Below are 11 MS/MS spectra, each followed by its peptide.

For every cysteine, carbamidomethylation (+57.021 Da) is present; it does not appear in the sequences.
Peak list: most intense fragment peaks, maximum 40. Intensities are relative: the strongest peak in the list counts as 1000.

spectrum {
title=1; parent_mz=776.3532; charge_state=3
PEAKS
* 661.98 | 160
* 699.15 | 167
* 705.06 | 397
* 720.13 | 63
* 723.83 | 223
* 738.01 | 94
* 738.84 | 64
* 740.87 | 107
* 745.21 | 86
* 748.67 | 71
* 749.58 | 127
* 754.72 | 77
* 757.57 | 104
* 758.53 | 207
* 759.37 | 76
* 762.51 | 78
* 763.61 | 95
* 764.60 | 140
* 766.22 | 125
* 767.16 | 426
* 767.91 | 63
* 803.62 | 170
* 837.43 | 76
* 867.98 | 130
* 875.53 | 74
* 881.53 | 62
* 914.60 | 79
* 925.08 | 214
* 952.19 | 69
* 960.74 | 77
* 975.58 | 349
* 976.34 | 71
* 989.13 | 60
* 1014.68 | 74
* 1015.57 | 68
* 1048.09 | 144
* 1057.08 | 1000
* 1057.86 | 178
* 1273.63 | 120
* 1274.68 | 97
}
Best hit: TLYTNEEGCVAHEFIIDCR 0.90
Chemical formula: C99H151N27O34S2 | Precursor error: +0.8 ppm | Cleavages seen: 5 of 18 | Protein match: glycine dehydrogenase (aminomethyl-transferring) (CGI_10021361, K1RG52)
Peak labels:
803.62 → y13^2+
867.98 → y14^2+
925.08 → y15^2+
975.58 → y16^2+
1057.08 → y17^2+
705.06 → y17^3+
1048.09 → y17-18^2+

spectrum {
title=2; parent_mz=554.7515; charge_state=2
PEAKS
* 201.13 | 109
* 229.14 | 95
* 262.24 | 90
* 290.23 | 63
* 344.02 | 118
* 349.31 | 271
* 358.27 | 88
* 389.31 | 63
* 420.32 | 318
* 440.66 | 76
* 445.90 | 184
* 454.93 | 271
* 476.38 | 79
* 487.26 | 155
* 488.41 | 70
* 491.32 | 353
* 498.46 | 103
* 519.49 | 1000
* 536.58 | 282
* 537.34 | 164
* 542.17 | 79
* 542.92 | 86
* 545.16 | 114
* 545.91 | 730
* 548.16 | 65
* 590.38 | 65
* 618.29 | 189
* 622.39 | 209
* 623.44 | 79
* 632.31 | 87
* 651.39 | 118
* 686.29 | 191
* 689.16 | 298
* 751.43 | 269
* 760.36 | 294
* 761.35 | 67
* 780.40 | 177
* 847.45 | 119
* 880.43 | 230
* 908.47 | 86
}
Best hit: DLEEMAASSR 0.99
Chemical formula: C43H73N13O19S | Precursor error: +1.6 ppm | Cleavages seen: 7 of 9
Peak labels:
262.24 → y2
349.31 → y3
420.32 → y4
491.32 → y5
622.39 → y6
751.43 → y7
880.43 → y8
440.66 → y8^2+
229.14 → b2
358.27 → b3
487.26 → b4
618.29 → b5
760.36 → b7
847.45 → b8
201.13 → a2
590.38 → a5
545.91 → prec-18^2+
623.44 → y6 13C
761.35 → b7 13C

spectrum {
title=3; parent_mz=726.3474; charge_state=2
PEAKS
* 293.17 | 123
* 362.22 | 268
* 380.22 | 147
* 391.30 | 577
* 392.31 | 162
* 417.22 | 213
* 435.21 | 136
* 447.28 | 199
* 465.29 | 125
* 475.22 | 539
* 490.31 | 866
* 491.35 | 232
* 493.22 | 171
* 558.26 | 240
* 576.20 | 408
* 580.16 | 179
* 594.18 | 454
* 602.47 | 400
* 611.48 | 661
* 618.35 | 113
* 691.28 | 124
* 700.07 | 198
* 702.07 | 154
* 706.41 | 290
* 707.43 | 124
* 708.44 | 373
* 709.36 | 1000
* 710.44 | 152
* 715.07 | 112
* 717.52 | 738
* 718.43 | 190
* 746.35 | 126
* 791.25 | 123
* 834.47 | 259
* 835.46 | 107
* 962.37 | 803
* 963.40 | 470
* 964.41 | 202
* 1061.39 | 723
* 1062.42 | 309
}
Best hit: TEEEEKTDVPFK 0.99
Chemical formula: C63H98N14O25 | Precursor error: -1.7 ppm | Cleavages seen: 5 of 11 | Protein match: Small ribosomal subunit protein mS40 (A0A8W8KU82)
Peak labels:
391.30 → y3
490.31 → y4
706.41 → y6
834.47 → y7
611.48 → y10^2+
618.35 → b5
746.35 → b6
962.37 → b8
1061.39 → b9
717.52 → prec-18^2+
392.31 → y3 13C
491.35 → y4 13C
707.43 → y6 13C
835.46 → y7 13C
1062.42 → b9 13C

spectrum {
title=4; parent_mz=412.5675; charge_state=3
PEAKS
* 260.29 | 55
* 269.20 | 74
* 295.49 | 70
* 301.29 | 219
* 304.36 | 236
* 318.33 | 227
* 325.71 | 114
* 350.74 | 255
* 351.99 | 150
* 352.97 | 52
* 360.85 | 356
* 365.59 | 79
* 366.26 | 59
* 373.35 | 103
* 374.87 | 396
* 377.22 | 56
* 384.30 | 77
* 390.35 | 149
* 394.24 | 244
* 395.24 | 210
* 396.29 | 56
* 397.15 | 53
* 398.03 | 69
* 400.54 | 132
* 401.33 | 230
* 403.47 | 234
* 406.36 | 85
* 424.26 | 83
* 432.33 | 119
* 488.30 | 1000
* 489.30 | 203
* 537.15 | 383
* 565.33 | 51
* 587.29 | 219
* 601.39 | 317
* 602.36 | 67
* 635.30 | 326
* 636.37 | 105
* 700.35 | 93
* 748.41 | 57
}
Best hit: TKEEFIDLLK 0.99
Chemical formula: C57H94N12O18 | Precursor error: -0.2 ppm | Cleavages seen: 4 of 9
Peak labels:
260.29 → y2
373.35 → y3
488.30 → y4
601.39 → y5
301.29 → y5^2+
635.30 → b5
318.33 → b5^2+
432.33 → b7^2+
374.87 → y6^2+ or b6^2+
489.30 → y4 13C
602.36 → y5 13C
636.37 → b5 13C

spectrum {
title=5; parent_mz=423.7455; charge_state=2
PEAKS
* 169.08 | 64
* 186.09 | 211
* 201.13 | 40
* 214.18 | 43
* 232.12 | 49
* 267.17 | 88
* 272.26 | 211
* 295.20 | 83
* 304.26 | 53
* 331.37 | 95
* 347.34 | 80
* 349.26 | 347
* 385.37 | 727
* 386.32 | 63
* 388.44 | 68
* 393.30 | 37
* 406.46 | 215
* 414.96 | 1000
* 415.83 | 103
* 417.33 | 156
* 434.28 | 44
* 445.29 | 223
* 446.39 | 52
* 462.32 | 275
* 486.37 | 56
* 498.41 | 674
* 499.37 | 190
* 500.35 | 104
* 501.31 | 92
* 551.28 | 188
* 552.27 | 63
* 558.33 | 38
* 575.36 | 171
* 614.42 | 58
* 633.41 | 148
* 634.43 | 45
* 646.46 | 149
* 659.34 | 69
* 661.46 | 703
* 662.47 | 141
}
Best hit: ANYILPR 0.99
Chemical formula: C39H63N11O10 | Precursor error: +0.6 ppm | Cleavages seen: 5 of 6
Peak labels:
272.26 → y2
385.37 → y3
498.41 → y4
661.46 → y5
331.37 → y5^2+
388.44 → y6^2+
186.09 → b2
349.26 → b3
462.32 → b4
575.36 → b5
169.08 → b2-17
445.29 → b4-17
558.33 → b5-17
434.28 → a4
414.96 → prec-18^2+
386.32 → y3 13C
446.39 → b4-17 13C
499.37 → y4 13C
662.47 → y5 13C

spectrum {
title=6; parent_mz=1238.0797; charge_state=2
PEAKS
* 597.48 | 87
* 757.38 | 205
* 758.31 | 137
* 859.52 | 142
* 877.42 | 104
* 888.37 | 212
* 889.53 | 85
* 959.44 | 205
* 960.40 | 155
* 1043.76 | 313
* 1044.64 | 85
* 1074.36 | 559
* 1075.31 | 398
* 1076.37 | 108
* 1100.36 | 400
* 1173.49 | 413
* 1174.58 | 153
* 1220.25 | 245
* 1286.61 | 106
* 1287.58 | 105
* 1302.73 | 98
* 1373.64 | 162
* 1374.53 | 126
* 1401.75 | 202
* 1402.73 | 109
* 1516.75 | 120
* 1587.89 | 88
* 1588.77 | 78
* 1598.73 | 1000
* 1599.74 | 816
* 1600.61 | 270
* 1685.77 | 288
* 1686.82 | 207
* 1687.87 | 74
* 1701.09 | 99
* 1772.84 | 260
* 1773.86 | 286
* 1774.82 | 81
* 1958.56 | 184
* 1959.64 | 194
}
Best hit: IYIQGGASSPQSLVDAMCSYAEK 0.99
Chemical formula: C106H167N27O37S2 | Precursor error: -0.4 ppm | Cleavages seen: 13 of 22
Peak labels:
597.48 → y5
757.38 → y6
888.37 → y7
959.44 → y8
1074.36 → y9
1173.49 → y10
1286.61 → y11
1373.64 → y12
1598.73 → y14
1685.77 → y15
1772.84 → y16
1043.76 → y20^2+
1100.36 → y21^2+
877.42 → b9
1302.73 → b13
1401.75 → b14
1516.75 → b15
1587.89 → b16
859.52 → b9-18
889.53 → y7 13C
960.40 → y8 13C
1075.31 → y9 13C
1174.58 → y10 13C
1287.58 → y11 13C
1374.53 → y12 13C
1402.73 → b14 13C
1588.77 → b16 13C
1599.74 → y14 13C
1686.82 → y15 13C
1773.86 → y16 13C

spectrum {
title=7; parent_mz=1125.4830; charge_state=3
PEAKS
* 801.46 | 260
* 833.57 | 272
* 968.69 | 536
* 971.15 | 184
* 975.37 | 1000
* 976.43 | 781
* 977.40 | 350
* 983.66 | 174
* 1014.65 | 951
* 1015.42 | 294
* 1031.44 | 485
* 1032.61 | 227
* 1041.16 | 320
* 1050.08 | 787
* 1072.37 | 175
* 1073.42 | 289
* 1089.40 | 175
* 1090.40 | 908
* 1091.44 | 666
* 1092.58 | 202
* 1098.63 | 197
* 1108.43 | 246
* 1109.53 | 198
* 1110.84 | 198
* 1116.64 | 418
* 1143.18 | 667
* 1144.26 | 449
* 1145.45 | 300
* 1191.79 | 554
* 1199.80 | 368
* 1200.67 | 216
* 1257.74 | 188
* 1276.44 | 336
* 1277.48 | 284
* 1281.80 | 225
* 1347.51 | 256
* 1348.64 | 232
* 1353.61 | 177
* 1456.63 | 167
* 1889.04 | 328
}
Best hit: DGVYTDYYIWASCDPNTNTYPNNWMSVK 0.90
Chemical formula: C151H208N36O49S2 | Precursor error: -1.8 ppm | Cleavages seen: 8 of 27 | Protein match: Neutral and basic amino acid transport protein rBAT (CGI_10016534, K1Q253)
Peak labels:
975.37 → y8
1353.61 → y11
833.57 → y14^2+
971.15 → y16^2+
1014.65 → y17^2+
1050.08 → y18^2+
1143.18 → y19^2+
1199.80 → y20^2+
1090.40 → b9
1276.44 → b10
1347.51 → b11
1072.37 → b9-18
1073.42 → b9-17
976.43 → y8 13C
1091.44 → b9 13C
1277.48 → b10 13C
1348.64 → b11 13C

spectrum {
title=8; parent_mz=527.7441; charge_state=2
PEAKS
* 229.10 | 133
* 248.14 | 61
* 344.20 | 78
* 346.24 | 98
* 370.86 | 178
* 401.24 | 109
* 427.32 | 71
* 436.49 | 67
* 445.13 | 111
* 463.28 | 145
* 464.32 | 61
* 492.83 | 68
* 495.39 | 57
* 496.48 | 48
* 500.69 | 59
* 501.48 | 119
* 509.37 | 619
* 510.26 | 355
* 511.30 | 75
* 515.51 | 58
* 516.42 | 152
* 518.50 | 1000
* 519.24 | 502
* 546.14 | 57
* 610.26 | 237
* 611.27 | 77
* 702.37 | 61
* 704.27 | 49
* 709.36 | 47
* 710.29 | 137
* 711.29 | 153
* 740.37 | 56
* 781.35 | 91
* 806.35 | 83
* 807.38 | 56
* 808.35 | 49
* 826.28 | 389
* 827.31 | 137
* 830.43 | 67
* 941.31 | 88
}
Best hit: IDDTTYNGR 0.99
Chemical formula: C43H67N13O18 | Precursor error: +0.9 ppm | Cleavages seen: 6 of 8 | Protein match: Uncharacterized protein (CGI_10019485, K1QHE4)
Peak labels:
346.24 → y3
509.37 → y4
610.26 → y5
711.29 → y6
826.28 → y7
941.31 → y8
229.10 → b2
344.20 → b3
445.13 → b4
546.14 → b5
709.36 → b6
806.35 → b7-17
518.50 → prec-18^2+
611.27 → y5 13C
807.38 → b7-17 13C
827.31 → y7 13C

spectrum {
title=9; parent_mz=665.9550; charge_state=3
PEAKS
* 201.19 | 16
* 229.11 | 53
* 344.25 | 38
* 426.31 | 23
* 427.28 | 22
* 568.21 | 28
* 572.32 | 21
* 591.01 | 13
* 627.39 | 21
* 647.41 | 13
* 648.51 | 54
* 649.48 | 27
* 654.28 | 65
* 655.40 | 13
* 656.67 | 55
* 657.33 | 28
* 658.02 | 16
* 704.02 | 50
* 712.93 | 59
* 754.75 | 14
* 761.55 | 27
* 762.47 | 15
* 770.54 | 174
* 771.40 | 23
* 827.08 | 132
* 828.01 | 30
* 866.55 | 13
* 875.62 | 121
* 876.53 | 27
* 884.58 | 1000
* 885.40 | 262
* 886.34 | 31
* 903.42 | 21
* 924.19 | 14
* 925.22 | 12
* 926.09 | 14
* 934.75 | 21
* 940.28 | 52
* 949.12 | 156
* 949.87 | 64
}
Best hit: VEDLDEDEEDDSKSKDK 0.99
Chemical formula: C79H126N20O40 | Precursor error: -0.4 ppm | Cleavages seen: 6 of 16
Peak labels:
648.51 → y11^2+
712.93 → y12^2+
770.54 → y13^2+
827.08 → y14^2+
884.58 → y15^2+
949.12 → y16^2+
229.11 → b2
344.25 → b3
572.32 → b5
875.62 → y15-18^2+

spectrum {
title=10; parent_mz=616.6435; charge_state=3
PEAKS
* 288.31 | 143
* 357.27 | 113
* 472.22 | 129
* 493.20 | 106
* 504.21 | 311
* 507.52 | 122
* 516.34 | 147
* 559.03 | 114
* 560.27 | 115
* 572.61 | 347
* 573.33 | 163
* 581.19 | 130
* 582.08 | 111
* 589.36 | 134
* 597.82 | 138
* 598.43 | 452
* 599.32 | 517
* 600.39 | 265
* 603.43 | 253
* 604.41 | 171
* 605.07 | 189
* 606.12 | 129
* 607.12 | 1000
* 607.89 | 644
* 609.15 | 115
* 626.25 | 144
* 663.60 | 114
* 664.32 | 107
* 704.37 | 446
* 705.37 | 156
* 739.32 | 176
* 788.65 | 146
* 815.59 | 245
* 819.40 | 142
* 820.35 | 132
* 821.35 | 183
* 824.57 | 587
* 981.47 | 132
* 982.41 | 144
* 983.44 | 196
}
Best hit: AEAGAKPYDQLTVEEAR 0.90
Chemical formula: C79H126N22O29 | Precursor error: +1.4 ppm | Cleavages seen: 5 of 16
Peak labels:
504.21 → y4
603.43 → y5
704.37 → y6
824.57 → y15^2+
516.34 → b10^2+
572.61 → b11^2+
357.27 → y3-18
507.52 → b10-18^2+ or y13^3+
705.37 → y6 13C

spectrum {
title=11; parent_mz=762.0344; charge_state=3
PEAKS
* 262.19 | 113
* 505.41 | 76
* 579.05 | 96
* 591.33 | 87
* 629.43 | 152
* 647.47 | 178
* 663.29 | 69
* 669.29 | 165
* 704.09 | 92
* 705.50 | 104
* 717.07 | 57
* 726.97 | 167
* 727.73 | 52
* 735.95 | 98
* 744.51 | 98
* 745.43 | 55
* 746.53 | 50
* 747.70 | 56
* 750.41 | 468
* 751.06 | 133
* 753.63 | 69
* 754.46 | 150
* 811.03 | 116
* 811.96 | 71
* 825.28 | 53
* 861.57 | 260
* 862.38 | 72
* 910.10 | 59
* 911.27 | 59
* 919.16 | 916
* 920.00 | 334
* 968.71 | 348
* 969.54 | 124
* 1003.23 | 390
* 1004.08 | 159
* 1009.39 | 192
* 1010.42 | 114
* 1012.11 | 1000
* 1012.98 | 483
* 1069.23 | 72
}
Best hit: FNSVDTLTIHFPSSFGGDNTK 0.99
Chemical formula: C102H150N26O34 | Precursor error: +0.3 ppm | Cleavages seen: 13 of 20 | Protein match: PITH domain-containing protein (CGI_10021984, K1QGE0)
Peak labels:
591.33 → y6
825.28 → y8
1009.39 → y10
505.41 → y10^2+
579.05 → y11^2+
647.47 → y12^2+
704.09 → y13^2+
754.46 → y14^2+
811.03 → y15^2+
861.57 → y16^2+
919.16 → y17^2+
968.71 → y18^2+
1012.11 → y19^2+
1069.23 → y20^2+
262.19 → b2
910.10 → y17-18^2+
1003.23 → y19-18^2+
629.43 → b11-18^2+
1010.42 → y10 13C

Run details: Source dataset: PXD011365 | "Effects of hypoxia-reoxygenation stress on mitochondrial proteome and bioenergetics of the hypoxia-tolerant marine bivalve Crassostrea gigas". The biological material was derived from Magallana gigas. Proteins were subjected to digestion with trypsin. Fragment m/z values are accurate only to about 0.5.